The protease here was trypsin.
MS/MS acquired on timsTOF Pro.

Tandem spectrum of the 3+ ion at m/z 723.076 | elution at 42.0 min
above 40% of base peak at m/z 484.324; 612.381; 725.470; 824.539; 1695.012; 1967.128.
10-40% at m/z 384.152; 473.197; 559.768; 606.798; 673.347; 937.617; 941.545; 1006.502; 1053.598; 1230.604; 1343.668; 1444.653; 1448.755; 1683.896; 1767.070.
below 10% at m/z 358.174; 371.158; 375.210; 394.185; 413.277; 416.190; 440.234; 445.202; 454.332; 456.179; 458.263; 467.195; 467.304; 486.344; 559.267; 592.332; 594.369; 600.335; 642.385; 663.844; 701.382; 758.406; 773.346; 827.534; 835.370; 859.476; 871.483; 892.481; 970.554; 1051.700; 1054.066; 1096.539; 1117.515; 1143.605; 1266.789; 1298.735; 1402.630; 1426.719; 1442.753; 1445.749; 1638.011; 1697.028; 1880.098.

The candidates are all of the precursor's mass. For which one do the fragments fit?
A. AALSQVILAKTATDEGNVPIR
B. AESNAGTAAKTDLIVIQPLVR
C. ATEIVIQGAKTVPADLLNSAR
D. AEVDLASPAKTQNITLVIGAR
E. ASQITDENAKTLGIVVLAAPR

Choice B (AESNAGTAAKTDLIVIQPLVR).

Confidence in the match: 99%
Annotation: 384.152: b4-H2O, 445.202: a5, 456.179: b5-NH3, 458.263: int KTDL, 467.304: y4-NH3, 473.197: b5, 484.324: y4, 559.267: b12++, 606.798: b13-H2O++, 612.381: y5, 725.470: y6, 773.346: b9, 824.539: y7, 937.617: y8, 1117.515: b12, 1230.604: b13, 1266.789: y11, 1343.668: b14, 1442.753: b15, 1638.011: y15, 1683.896: b17, 1695.012: y16, 1880.098: y18, 1967.128: y19